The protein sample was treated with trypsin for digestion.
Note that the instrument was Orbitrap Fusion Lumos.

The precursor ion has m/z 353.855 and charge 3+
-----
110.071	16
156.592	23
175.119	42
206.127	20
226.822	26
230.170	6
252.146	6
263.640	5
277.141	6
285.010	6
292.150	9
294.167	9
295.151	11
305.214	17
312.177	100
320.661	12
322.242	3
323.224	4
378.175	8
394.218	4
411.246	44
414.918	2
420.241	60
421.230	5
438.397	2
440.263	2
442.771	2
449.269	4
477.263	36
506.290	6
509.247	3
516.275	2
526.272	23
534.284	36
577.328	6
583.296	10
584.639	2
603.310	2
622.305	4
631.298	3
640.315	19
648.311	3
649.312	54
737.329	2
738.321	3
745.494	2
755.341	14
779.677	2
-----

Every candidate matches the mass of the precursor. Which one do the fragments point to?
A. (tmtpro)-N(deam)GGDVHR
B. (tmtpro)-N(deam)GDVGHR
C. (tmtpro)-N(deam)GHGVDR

A, namely (tmtpro)-N(deam)GGDVHR. Compare the matched b and y ions: 15 for A, 9 for B and 7 for C.

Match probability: 99%
Ion assignments:
110.071 H immonium
156.592 y2(2+)
175.119 y1
206.127 y3(2+)
263.640 y4(2+)
292.150 y5(2+)
294.167 y2-H2O
295.151 y2-NH3
305.214 tag ion
312.177 y2
320.661 y6(2+)
394.218 y3-NH3
411.246 y3
420.241 b1
449.269 a2
477.263 b2
506.290 a3
509.247 y4-NH3
516.275 b3-H2O
526.272 y4
534.284 b3
583.296 y5
622.305 y6-H2O
631.298 b4-H2O
640.315 y6
649.312 b4